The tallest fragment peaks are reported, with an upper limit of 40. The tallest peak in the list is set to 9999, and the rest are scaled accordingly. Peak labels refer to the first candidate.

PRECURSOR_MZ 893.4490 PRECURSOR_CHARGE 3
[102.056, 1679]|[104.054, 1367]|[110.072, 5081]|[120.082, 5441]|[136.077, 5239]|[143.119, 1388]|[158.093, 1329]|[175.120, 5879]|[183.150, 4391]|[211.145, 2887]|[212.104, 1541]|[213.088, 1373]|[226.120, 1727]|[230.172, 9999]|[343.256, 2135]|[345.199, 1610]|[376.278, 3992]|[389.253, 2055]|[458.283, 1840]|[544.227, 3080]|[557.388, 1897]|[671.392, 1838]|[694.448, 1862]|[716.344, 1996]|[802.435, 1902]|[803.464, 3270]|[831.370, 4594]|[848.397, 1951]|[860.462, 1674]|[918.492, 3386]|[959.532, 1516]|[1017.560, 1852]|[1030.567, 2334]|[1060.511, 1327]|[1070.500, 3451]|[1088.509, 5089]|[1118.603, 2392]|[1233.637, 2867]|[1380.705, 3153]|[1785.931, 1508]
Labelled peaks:
* 175.120 = y1
* 389.253 = y3
* 803.464 = y7
* 918.492 = y8
* 1017.560 = y9
* 1118.603 = y10
* 1233.637 = y11
* 1380.705 = y12
* 1088.509 = b7
* 158.093 = y1-NH3
* 1030.567 = y16-NH3++
* 1070.500 = b7-H2O
* 1060.511 = a7
* 102.056 = imm(E)
* 120.082 = imm(F)
* 230.172 = cleaved tag
Shortlist:
1. DNQEDK[TMT6plex]EPLFDTVDTVVDTLR | very likely
Chemical formula: C112[13C]4H185N28[15N]O43 | Precursor error: -1.3 ppm | Intensity explained: 49% | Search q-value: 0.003 | From protein: Argininosuccinate lyase (argH, Q0K7M0) | Order not fixed by the main ion series: D1-E7, P8-L9, T15-D18, T19-L20

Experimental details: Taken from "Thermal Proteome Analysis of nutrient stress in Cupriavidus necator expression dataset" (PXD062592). The sample was obtained from Cupriavidus necator H16. Recorded for this sample: strain: H16; material: cells. Cleaved with trypsin. MS instrument: Q Exactive. Fragments with a clear isotope pattern were recalculated as singly charged ions.